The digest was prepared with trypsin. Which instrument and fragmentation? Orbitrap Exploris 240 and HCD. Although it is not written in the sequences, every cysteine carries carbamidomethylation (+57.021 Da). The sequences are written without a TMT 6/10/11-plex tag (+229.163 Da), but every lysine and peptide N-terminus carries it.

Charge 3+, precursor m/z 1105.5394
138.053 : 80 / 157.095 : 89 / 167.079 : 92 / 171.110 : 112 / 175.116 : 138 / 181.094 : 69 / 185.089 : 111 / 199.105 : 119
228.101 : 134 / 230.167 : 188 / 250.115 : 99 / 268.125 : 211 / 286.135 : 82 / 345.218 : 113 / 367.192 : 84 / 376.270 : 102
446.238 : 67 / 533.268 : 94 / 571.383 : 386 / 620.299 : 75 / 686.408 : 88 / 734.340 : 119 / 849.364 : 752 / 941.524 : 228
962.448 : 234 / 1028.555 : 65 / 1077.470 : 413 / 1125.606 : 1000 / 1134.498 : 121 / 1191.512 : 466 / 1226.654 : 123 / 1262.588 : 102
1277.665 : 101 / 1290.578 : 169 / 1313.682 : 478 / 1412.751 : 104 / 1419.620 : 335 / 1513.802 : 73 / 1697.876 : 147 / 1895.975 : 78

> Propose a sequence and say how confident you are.
1. DTSSNDIN(deam)GGVEPTPSTVSTPSPSADLLGLR	0.99

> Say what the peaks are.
{"int(GV)": 157.095, "int(PS-H2O)": 167.079, "int(LG)": 171.110, "y(1)": 175.116, "int(PT-H2O)": 181.094, "int(PS)": 185.089, "int(PT)": 199.105, "intact tag": 230.167, "int(IN(deam)G)": 286.135, "y(3)": 345.218, "b(2)": 446.238, "b(3)": 533.268, "y(5)": 571.383, "b(4)": 620.299, "y(6)": 686.408, "b(5)": 734.340, "b(6)": 849.364, "y(9)": 941.524, "b(7)": 962.448, "y(10)": 1028.555, "b(8)": 1077.470, "y(11)": 1125.606, "b(9)": 1134.498, "b(10)": 1191.512, "y(12)": 1226.654, "a(11)": 1262.588, "b(11)": 1290.578, "y(13)": 1313.682, "y(14)": 1412.751, "b(12)": 1419.620, "y(15)": 1513.802, "y(17)": 1697.876, "y(19)": 1895.975}

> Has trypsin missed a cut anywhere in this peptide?
None.

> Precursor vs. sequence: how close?
Using the theoretical m/z of 1105.5528, one obtains an error of -12.1 ppm.